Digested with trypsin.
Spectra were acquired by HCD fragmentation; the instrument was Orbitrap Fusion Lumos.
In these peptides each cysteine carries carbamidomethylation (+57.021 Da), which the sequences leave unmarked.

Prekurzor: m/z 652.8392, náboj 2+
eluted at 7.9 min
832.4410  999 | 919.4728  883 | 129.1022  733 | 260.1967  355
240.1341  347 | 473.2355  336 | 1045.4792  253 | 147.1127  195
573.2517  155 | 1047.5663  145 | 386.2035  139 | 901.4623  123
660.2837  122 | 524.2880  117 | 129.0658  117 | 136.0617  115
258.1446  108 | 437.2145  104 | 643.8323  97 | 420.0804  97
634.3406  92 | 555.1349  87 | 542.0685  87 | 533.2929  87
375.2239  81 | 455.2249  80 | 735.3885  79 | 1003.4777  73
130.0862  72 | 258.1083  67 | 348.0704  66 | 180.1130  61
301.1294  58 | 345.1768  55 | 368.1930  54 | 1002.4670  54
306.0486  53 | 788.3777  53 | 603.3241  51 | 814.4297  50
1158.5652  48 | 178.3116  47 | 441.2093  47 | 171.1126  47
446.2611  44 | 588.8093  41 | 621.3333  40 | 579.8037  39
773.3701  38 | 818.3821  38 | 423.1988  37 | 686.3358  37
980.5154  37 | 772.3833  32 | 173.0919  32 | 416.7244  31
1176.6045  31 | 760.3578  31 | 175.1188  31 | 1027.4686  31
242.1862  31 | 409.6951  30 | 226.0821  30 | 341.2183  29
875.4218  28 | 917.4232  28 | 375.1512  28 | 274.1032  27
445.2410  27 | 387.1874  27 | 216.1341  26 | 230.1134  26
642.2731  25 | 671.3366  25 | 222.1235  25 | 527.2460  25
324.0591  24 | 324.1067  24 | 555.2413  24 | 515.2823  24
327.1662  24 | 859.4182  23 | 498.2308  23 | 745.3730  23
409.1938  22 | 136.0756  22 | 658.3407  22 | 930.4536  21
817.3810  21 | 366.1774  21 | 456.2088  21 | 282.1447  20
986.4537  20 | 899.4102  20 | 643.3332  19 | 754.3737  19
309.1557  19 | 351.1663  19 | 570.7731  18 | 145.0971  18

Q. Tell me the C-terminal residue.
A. Lysine [K].

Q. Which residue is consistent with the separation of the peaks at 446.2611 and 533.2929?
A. Subtraction gives 87.0318, which matches the residue mass of serine (S) (87.0320).

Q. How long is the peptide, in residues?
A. Its length is 13 residues.

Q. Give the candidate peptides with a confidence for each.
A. GAEKSPTTSADLK - 99%

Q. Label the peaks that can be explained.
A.
b2: 129.0658
y1-H2O: 129.1022
y1-NH3: 130.0862
y1: 147.1127
int KS: 216.1341
a3: 230.1134
int EK-H2O: 240.1341
y2-H2O: 242.1862
b3: 258.1083
int EK: 258.1446
y2: 260.1967
int SAD: 274.1032
b7-H2O++: 327.1662
int EKS: 345.1768
int TSAD: 375.1512
y3: 375.2239
b4: 386.2035
int SPTT: 387.1874
y8++: 416.7244
a5: 445.2410
y4: 446.2611
b5-H2O: 455.2249
b5-NH3: 456.2088
b5: 473.2355
y5-H2O: 515.2823
y10++: 524.2880
y5: 533.2929
int PTTSAD: 573.2517
y11-H2O++: 579.8037
y11++: 588.8093
y6: 634.3406
p-H2O++: 643.8323
b7: 671.3366
y7: 735.3885
b8-H2O: 754.3737
b8: 772.3833
y8-H2O: 814.4297
y8: 832.4410
b9: 859.4182
y9-H2O: 901.4623
y9: 919.4728
b10: 930.4536
b11-H2O: 1027.4686
b11: 1045.4792
y10: 1047.5663
b12: 1158.5652
y11: 1176.6045

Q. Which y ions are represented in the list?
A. y1, y2, y3, y4, y5, y6, y7, y8, y9, y10 and y11.

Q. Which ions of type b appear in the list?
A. b2, b3, b4, b5, b7, b8, b9, b10, b11 and b12.

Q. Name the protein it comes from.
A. Breast carcinoma-amplified sequence 1 (BCAS1, O75363), residues 310 to 322.

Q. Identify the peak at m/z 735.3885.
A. Ion: y7. m/z: 735.3885. Corresponds to the last 7 residues (TTSADLK), charge 1+.